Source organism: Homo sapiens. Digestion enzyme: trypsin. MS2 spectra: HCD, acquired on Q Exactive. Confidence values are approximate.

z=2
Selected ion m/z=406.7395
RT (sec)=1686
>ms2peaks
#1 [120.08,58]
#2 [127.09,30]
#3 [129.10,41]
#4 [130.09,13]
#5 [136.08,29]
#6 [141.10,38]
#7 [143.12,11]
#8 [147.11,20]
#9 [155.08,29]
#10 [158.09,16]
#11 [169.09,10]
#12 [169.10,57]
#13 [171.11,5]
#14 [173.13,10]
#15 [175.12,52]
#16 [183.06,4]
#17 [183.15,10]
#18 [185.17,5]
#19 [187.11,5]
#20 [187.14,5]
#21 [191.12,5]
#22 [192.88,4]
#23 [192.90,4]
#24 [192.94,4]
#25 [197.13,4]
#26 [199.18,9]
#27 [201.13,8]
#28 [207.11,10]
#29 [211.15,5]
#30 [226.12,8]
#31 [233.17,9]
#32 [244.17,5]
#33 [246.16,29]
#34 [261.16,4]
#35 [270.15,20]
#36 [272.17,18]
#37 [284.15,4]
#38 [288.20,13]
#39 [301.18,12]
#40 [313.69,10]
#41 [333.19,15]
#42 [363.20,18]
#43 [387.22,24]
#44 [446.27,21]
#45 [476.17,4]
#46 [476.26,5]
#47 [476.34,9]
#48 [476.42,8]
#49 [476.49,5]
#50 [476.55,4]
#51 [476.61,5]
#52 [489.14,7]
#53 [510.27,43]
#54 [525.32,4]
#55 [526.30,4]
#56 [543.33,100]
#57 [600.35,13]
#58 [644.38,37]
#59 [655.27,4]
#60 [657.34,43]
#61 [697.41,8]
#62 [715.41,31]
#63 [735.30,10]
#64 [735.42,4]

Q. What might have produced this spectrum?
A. PATPLASR, 99%

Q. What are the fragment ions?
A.
a2: 141.10
y1-NH3: 158.09
b2: 169.10
y1: 175.12
int. PL-CO: 183.15
int. PL: 211.15
b3: 270.15
y5++: 272.17
y6-H2O++: 313.69
y3: 333.19
y4: 446.27
y5-H2O: 525.32
y5-NH3: 526.30
y5: 543.33
y6: 644.38
y7-H2O: 697.41
y7: 715.41

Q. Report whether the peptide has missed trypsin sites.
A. No site was missed.

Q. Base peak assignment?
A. m/z: 543.33 | Ion: y5 | Description: the last 5 residues (PLASR), charge 1+